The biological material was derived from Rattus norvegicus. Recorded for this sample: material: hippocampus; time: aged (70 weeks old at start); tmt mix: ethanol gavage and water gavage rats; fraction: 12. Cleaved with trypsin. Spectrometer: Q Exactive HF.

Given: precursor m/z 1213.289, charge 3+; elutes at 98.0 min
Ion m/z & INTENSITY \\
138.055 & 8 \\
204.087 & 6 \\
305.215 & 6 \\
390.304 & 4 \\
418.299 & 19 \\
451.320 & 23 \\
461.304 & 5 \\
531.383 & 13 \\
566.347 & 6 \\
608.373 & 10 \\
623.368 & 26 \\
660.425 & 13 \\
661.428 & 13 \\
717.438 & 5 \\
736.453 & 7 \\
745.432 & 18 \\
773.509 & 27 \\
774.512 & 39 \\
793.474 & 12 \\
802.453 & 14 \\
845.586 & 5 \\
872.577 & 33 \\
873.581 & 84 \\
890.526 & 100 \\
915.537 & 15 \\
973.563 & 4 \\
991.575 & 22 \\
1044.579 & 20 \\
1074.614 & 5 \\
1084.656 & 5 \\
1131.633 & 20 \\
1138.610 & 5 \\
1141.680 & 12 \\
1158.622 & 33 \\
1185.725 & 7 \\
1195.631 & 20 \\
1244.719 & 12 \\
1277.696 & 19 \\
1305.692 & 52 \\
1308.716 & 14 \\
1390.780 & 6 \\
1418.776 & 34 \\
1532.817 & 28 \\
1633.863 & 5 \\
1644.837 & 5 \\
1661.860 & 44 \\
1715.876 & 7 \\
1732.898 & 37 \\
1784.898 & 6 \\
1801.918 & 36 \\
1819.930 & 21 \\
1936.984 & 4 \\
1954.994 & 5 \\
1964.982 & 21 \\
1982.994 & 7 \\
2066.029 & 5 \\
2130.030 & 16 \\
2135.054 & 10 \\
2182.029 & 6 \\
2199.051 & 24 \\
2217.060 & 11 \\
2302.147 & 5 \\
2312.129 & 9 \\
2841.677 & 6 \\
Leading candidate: (+304.21)-GVFHGIENFINEASYM(+15.99)SILGM(+15.99)TPGLGDK(+304.21) [very strong, 99%]
Modifications: a TMTpro tag on the N-terminus, oxidation on M16, oxidation on M21 and a TMTpro tag on K28 | Calculated mass: 3636.8453 Da | Share of listed intensity explained: 71% | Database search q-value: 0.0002 | Protein's organism: Rattus norvegicus
Identified fragments: intact tag 305.22, y1 451.32, b2 461.30, y2 566.35, b3 608.37, y3 623.37, a4 717.44, y4 736.45, b4 745.43, y5 793.47, b5 802.45, y6 890.53, b6 915.54, y7-H2O 973.56, y7 991.58, b7 1044.58, y8-CH4SO 1074.61, y9-CH4SO 1131.63, y8 1138.61, b8 1158.62, y9 1195.63, y10-CH4SO 1244.72, a9 1277.70, b9 1305.69, y10 1308.72, a10 1390.78, b10 1418.78, b11 1532.82, a12 1633.86, b12-NH3 1644.84, b12 1661.86, b13-NH3 1715.88, b13 1732.90, b14-H2O 1801.92, b14 1819.93, a15 1954.99, b15-H2O 1964.98, b15 1982.99, b16-CH4SO 2066.03, b16 2130.03, b17-H2O 2199.05, b17 2217.06, b18-H2O 2312.13